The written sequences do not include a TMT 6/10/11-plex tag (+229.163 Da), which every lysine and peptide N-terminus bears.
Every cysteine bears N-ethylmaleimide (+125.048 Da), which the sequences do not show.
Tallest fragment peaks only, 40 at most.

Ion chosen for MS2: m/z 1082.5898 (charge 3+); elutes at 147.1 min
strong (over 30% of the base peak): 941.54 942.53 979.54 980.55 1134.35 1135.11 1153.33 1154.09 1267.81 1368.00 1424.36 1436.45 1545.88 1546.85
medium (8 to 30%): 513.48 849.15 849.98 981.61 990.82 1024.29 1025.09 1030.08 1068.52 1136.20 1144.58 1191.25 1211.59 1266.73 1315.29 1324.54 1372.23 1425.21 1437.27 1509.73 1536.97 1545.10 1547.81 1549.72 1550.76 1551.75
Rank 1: GIISILDEECLRPGEATDLTFLEK (highly likely, 90%)
Molecular formula: C139[13C]8H239N31[15N]2O46S
Calculated mass: 3244.7307 Da
Precursor mass error: +5.2 ppm
Intensity explained: 33%
Cleavages seen: 6 of 23
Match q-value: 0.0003
Protein's organism: Mus musculus
Measured neutral mass: 3244.748 Da
Order taken from the database: G1-I3, S4-D7, C10-R12, P13-E15, A16-D18, L19-K24
Matched peaks: 513.48 b3 | 849.15 b12 2+ | 941.54 b7 | 942.53 b7 isotope | 979.54 y6 | 990.82 b15 2+ | 1024.29 y15 2+ | 1134.35 b18 2+ | 1144.58 y17-NH3 2+ or y17-H2O 2+ | 1153.33 y17 2+ | 1266.73 y9 | 1549.72 y12 | 1550.76 y12 isotope

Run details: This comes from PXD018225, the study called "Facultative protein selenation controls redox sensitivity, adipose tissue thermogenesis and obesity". Sample species: Mus musculus. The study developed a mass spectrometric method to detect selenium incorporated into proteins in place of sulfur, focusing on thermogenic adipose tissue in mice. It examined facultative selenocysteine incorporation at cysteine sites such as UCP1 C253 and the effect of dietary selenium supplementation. Protease: trypsin. Tandem mass spectra were obtained on LTQ Orbitrap Velos by means of CID fragmentation. Fragments were measured at unit resolution, so match them within 0.5 m/z.